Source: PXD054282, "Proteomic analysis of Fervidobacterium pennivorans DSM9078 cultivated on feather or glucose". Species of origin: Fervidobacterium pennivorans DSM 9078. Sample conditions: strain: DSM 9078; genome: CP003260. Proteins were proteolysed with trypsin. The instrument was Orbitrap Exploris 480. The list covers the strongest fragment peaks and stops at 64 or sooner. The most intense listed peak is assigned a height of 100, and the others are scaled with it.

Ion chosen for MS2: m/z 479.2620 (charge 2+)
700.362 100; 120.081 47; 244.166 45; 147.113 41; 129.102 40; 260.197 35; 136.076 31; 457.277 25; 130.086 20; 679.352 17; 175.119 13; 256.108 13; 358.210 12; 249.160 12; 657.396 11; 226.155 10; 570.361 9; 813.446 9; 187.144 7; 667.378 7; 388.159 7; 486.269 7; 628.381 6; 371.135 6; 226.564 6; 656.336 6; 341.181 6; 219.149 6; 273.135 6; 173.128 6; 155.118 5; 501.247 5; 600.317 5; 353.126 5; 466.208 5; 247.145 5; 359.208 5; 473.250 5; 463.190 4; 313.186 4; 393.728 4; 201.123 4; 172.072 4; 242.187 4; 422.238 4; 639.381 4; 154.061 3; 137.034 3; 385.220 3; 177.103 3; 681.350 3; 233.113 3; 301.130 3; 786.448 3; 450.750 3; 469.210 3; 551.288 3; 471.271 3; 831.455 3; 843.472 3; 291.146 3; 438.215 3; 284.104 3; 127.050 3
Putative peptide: GGGFS(-18.01)IVNPK
Confidence: uncertain
Next best: none
Ion assignments:
- 120.081: immonium F
- 244.166: y2
- 147.113: y1
- 129.102: y1-H2O
- 457.277: y4
- 130.086: y1-NH3
- 358.210: y3
- 226.155: y2-H2O
- 570.361: y5
- 388.159: b5
- 341.181: y3-NH3
- 501.247: b6
- 600.317: b7
- 473.250: a6
- 393.728: y7++
- 172.072: b3
- 422.238: y8++
- 639.381: y6
- 154.061: b3-H2O
- 385.220: y7-NH3++
- 301.130: b4-H2O
- 786.448: y7
- 450.750: y9++
- 843.472: y8